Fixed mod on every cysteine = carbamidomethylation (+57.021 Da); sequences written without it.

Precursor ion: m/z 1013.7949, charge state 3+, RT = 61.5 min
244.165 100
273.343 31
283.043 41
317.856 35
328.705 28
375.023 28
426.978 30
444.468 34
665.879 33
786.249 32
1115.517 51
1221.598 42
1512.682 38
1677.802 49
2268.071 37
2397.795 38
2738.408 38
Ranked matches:
1. EKSEDAPSTAVSCPTEESTTMQAATSVPK (60%)
2. none of these (40%)
Measured neutral mass: 3038.363 Da
Peak labels: 244.165 y2; 1115.517 b11; 1221.598 y12; 1677.802 y16

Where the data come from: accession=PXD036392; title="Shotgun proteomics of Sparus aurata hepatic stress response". This one is from Sparus aurata. Experimental condition: material: liver; trial: overcrowding; time: 54 days. The peptides come from proteins digested with trypsin. Instrument: Q Exactive.